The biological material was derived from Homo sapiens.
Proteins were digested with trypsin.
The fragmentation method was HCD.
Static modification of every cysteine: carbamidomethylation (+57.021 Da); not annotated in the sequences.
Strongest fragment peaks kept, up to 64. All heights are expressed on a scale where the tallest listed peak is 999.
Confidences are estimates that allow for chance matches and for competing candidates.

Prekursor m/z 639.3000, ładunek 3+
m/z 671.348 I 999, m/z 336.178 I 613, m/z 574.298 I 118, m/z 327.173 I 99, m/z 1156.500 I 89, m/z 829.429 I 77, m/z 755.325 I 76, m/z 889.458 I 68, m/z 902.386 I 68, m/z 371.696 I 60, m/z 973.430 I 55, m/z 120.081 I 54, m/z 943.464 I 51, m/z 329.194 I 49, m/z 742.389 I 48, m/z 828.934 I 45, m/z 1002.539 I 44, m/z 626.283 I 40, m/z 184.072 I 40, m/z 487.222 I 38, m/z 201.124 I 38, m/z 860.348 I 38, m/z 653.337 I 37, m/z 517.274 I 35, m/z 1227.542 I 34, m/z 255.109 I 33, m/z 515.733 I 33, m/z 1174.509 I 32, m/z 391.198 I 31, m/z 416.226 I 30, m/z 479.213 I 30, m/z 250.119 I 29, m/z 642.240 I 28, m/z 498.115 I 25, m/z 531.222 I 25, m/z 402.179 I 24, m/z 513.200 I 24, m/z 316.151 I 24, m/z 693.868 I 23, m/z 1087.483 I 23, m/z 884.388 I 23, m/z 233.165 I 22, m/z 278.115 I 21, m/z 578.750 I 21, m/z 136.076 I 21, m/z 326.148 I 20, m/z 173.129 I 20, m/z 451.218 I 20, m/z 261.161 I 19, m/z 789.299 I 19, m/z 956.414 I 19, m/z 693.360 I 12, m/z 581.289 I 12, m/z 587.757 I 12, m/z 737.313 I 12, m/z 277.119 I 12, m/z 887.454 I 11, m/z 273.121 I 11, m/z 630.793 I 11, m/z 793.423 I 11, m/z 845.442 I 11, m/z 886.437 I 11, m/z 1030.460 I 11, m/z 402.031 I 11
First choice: ISDYFEFAGGSAPGTSPGR
Confidence: high, 99%
Competing matches: none found
Share of listed intensity explained: 80%
Bond coverage: 15 of 18
Protein match: Serine/threonine-protein kinase tousled-like 2 (TLK2, Q86UE8)
Location: 84-102
Species: Homo sapiens
Stretches of unproven order: I1-S2, P17-R19
Peaks accounted for:
m/z 671.348 I 999 y7, m/z 336.178 I 613 y7++, m/z 574.298 I 118 y6, m/z 327.173 I 99 y7-H2O++, m/z 1156.500 I 89 b11-H2O, m/z 829.429 I 77 y9, m/z 755.325 I 76 b6, m/z 889.458 I 68 ?, m/z 902.386 I 68 b7, m/z 371.696 I 60 y8++, m/z 973.430 I 55 b8, m/z 120.081 I 54 imm(F), m/z 943.464 I 51 y11, m/z 329.194 I 49 y3, m/z 742.389 I 48 y8, m/z 828.934 I 45 ?, m/z 1002.539 I 44 ?, m/z 626.283 I 40 b5, m/z 184.072 I 40 ?, m/z 487.222 I 38 ?, m/z 201.124 I 38 b2, m/z 860.348 I 38 ?, m/z 653.337 I 37 y7-H2O, m/z 517.274 I 35 y5, m/z 1227.542 I 34 b12-H2O, m/z 255.109 I 33 ?, m/z 515.733 I 33 ?, m/z 1174.509 I 32 b11, m/z 391.198 I 31 ?, m/z 416.226 I 30 y4, m/z 479.213 I 30 b4, m/z 250.119 I 29 ?, m/z 642.240 I 28 ?, m/z 498.115 I 25 ?, m/z 531.222 I 25 ?, m/z 402.179 I 24 ?, m/z 513.200 I 24 internal SDYF, m/z 316.151 I 24 b3, m/z 693.868 I 23 ?, m/z 1087.483 I 23 b10, m/z 884.388 I 23 b7-H2O, m/z 233.165 I 22 ?, m/z 278.115 I 21 ?, m/z 578.750 I 21 ?, m/z 136.076 I 21 imm(Y), m/z 326.148 I 20 ?, m/z 173.129 I 20 a2, m/z 451.218 I 20 a4, m/z 261.161 I 19 ?, m/z 789.299 I 19 ?, m/z 956.414 I 19 ?, m/z 693.360 I 12 ?, m/z 581.289 I 12 y13++, m/z 587.757 I 12 ?, m/z 737.313 I 12 b6-H2O, m/z 277.119 I 12 internal FE, m/z 887.454 I 11 ?, m/z 273.121 I 11 internal AGGS, m/z 630.793 I 11 ?, m/z 793.423 I 11 ?, m/z 845.442 I 11 ?, m/z 886.437 I 11 y10, m/z 1030.460 I 11 b9, m/z 402.031 I 11 ?